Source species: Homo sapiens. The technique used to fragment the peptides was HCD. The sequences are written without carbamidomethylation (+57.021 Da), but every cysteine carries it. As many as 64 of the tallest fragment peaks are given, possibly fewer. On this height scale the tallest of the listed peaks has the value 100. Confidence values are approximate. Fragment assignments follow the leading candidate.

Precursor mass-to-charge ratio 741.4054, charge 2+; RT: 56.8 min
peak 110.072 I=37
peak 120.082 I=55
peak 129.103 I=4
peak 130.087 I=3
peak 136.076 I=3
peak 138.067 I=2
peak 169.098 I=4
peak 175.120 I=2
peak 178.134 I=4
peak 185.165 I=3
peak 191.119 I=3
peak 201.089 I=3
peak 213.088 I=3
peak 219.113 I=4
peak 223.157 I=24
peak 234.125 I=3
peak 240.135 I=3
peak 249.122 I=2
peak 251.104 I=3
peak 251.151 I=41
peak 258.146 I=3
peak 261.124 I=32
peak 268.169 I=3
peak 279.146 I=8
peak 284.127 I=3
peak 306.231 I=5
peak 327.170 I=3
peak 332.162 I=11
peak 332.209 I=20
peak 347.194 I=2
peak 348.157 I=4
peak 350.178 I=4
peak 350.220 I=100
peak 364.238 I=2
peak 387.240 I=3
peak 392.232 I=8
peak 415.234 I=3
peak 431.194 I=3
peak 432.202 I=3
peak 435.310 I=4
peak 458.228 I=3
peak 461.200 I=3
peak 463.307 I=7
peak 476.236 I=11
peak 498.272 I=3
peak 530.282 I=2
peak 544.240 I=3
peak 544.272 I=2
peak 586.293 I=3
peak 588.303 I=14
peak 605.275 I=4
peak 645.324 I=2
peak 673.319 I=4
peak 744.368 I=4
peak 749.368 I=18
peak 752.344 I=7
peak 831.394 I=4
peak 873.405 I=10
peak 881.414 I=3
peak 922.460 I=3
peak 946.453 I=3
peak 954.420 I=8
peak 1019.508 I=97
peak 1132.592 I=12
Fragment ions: 110.072 immonium H, 120.082 immonium F, 129.103 y1-H2O, 130.087 y1-NH3, 185.165 a2, 201.089 int(EA), 223.157 int(IH-CO), 251.151 int(IH), 258.146 y2-H2O, 268.169 int(LPG), 332.209 b3-H2O, 347.194 y3, 350.220 b3, 364.238 int(IHL), 415.234 int(PGLF), 435.310 a4, 458.228 y4-H2O, 463.307 b4, 476.236 y4, 605.275 y5, 673.319 int(PGLFEE), 752.344 y6, 922.460 y8, 1019.508 y9, 1132.592 y10
Plausible peptides:
1) VIHLPGLFEEAEK, probability 99%
Calculated monoisotopic mass: 1480.7926 Da
Error: +2.5 ppm
Explained intensity: 69%
Backbone bonds with an ion: 7 of 12
Precursor neutral mass: 1480.796 Da
Stretches of unproven order: V1-H3, G6-L7, A11-K13